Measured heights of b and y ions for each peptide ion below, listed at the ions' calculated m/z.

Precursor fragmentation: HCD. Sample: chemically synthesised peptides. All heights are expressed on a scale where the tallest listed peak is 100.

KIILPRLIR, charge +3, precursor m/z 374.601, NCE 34
175.119 16 y1
288.203 2 y2
327.724 13 y5++
384.266 15 y6++
401.287 3 y3
440.808 85 y7++
497.350 100 y8++
654.441 4 y5
767.525 1 y6

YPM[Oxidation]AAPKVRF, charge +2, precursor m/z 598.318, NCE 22
166.086 15 y1
261.123 7 b2
322.187 4 y2
408.159 4 b3
468.260 35 y8++
479.196 9 b4
515.779 11 b9++
516.787 100 y9++
550.233 22 b5
646.404 45 y5
717.441 15 y6
775.381 2 b7
788.478 19 y7
874.449 3 b8
935.513 16 y8

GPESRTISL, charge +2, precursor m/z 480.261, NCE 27
132.102 24 y1
155.081 23 b2
219.134 87 y2
284.124 12 b3
314.656 3 b6++
332.218 2 y3
371.156 1 b4
371.198 9 b7++
414.714 20 b8++
433.266 1 y4
451.751 29 y8++
527.257 7 b5
589.367 7 y5
628.305 13 b6
676.399 43 y6
741.389 100 b7
805.441 52 y7
828.421 33 b8

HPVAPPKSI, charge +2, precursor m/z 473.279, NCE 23
110.071 20 imm. H
132.102 3 y1
219.134 45 y2
235.119 36 b2
251.642 17 b5++
300.169 7 b6++
334.187 4 b3
347.229 3 y3
364.216 46 b7++
404.750 100 y8++
407.732 36 b8++
444.282 3 y4
502.277 20 b5
541.334 30 y5
599.330 5 b6
612.372 18 y6
711.440 19 y7
727.425 28 b7
808.493 31 y8

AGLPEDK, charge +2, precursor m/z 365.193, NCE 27
129.066 6 b2
147.113 4 y1
242.150 5 b3
244.621 11 y4++
262.140 31 y2
301.163 5 y5++
391.182 6 y3
488.235 100 y4
601.319 7 y5
658.341 17 y6

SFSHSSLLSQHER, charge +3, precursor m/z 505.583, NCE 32
175.119 26 y1
221.114 13 y3++
235.108 18 b2
304.162 18 y2
322.140 3 b3
328.659 24 y5++
373.677 2 b7++
385.201 15 y6++
441.220 51 y3
441.743 5 y7++
459.199 4 b4
473.735 3 b9++
485.259 9 y8++
528.775 22 y9++
546.231 6 b5
569.279 30 y4
597.305 19 y10++
606.294 2 b11++
640.821 42 y11++
656.311 100 y5
714.355 3 y12++
746.347 29 b7
769.395 28 y6
859.431 10 b8
882.479 7 y7
946.463 3 b9
969.511 17 y8
1056.543 29 y9

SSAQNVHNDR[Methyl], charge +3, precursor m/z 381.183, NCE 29
175.071 25 b2
189.135 40 y1
278.135 33 y4++
304.162 9 y2
327.670 11 y5++
384.691 23 y6++
418.204 41 y3
448.720 15 y7++
484.239 45 y8++
527.755 16 y9++
555.263 100 y4
654.332 31 y5
768.375 55 y6
896.433 4 y7

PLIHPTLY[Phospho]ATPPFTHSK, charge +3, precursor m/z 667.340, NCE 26
147.113 5 y1
211.144 4 b2
234.145 6 y2
407.216 100 y7++
457.740 5 y8++
461.287 10 b4
508.254 37 b8++
543.773 28 b9++
594.297 27 b10++
716.373 31 y6
770.366 14 y13++
772.472 4 b7
813.425 70 y7
838.895 5 y14++
927.453 4 b16++
1086.538 16 b9
1187.586 20 b10

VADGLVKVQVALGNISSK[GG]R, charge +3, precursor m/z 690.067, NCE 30
171.113 29 b2
175.119 16 y1
286.140 12 b3
343.161 5 b4
352.706 5 y5++
409.728 8 y6++
417.257 4 y2
438.238 8 y7++
455.771 10 b9++
456.245 13 b5
494.780 7 y8++
504.289 15 y3
505.306 11 b10++
530.299 3 y9++
540.824 15 b11++
555.314 11 b6
591.321 100 y4
597.366 4 b12++
682.898 4 b14++
683.409 5 b7
704.405 19 y5
739.440 8 b15++
757.444 12 y13++
782.477 9 b8
806.978 15 y14++
818.448 32 y6
875.469 87 y7
892.031 7 y16++
910.536 30 b9
949.545 31 y17++
985.063 14 y18++
988.553 37 y8
1009.604 14 b10
1059.591 17 y9
1080.641 27 b11
1193.725 4 b12

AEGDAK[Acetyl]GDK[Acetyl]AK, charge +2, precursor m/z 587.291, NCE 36
147.113 10 y1
201.087 57 b2
218.150 14 y2
258.108 10 b3
365.708 14 y6++
373.135 9 b4
388.255 33 y3
401.227 8 y7++
444.173 2 b5
503.282 12 y4
560.304 100 y5
730.409 31 y6
801.446 24 y7
916.473 7 y8
973.495 30 y9
1102.537 1 y10

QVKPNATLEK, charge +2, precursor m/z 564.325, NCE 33
147.113 26 y1
228.134 11 b2
276.155 13 y2
386.714 3 y7++
389.239 8 y3
450.761 18 y8++
490.287 6 y4
491.272 2 b9++
500.295 3 y9++
561.324 4 y5
675.367 5 y6
739.410 1 b7
772.420 100 y7
852.494 2 b8
900.515 35 y8
981.536 4 b9
999.583 2 y9

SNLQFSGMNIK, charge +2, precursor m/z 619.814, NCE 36
147.113 11 y1
202.082 100 b2
260.197 7 y2
315.166 27 b3
374.240 15 y3
443.225 1 b4
505.280 6 y4
562.302 16 y5
649.334 32 y6
796.402 47 y7
924.461 9 y8
1037.545 6 y9